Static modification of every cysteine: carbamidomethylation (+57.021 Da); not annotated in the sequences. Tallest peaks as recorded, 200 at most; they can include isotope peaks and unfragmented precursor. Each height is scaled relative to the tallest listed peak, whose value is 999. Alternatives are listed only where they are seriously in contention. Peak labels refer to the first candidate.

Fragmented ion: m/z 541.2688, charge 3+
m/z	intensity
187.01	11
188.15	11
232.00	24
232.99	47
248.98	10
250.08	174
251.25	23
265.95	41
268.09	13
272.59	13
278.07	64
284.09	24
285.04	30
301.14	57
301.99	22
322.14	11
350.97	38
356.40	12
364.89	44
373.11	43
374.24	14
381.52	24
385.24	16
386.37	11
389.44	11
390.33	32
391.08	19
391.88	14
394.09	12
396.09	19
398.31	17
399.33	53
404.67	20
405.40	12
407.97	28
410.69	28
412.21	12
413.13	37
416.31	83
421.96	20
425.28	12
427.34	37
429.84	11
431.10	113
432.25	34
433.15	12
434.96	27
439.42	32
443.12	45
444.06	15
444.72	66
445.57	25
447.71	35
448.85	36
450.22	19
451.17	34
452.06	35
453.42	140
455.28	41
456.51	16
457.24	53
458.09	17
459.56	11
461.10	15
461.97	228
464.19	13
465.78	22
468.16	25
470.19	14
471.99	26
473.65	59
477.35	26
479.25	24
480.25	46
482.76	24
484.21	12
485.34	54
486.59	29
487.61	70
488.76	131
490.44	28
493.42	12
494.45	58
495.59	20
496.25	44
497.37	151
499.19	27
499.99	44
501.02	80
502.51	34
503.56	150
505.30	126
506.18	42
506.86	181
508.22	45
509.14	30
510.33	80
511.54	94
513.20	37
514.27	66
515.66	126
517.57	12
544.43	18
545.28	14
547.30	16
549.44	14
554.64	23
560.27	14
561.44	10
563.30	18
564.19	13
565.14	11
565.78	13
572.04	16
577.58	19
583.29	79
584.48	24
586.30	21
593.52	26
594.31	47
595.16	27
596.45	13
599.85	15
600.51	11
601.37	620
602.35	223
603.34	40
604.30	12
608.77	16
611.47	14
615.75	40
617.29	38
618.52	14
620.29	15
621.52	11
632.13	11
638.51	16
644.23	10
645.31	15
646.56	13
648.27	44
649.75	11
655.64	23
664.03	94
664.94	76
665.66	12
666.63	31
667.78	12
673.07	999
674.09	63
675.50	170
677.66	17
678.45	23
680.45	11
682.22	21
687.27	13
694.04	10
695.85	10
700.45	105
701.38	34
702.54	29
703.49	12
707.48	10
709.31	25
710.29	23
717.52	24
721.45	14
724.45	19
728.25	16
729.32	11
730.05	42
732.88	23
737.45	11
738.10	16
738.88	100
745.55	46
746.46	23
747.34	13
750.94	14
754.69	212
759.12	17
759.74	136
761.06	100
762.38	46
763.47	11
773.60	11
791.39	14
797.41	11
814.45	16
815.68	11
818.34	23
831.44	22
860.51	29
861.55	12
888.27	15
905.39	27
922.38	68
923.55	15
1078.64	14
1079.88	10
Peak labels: 284.09 y2 +HK, 601.37 y5 +GLF, 700.45 y6 +V, 860.51 y7 +C, 673.07 y11++, 754.69 y12++ +Y, 503.56 y12+++, 278.07 b2 +NY, 648.27 b5 +DRV, 762.38 b6 +N, 922.38 b7 +C, 461.97 b7++, 511.54 b8++ +V, 664.03 y11-H2O++, 250.08 a2, 431.10 y3 or y7++, 602.35 y5 isotope, 701.38 y6 isotope, 763.47 b6 isotope, 861.55 y7 isotope, 923.55 b7 isotope
Leading candidate: NYDRVNCVGLFHK
Confidence: 99%
Molecular formula: C71H108N22O20S
Matched intensity: 37%
Bonds covered: 7 of 12
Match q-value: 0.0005
Source protein: Chicken beta-microseminoprotein-like 3 (A0A8M0FGD4)
Protein positions: 51-63
Protein's organism: Gallus gallus
Observed mass: 1620.785 Da
Order not shown by the fragments: D3-V5, G9-F11, H12-K13

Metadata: Origin (species): Gallus gallus. Sample details: strain: Lohmann Tradition laying hens; material: egg vitelline membrane; time: 28 days storage; treatment: storage at 4 °C. Digestion of the proteins employed trypsin. Instrument of acquisition: LTQ Orbitrap Velos. Fragment tolerance: 0.5 m/z.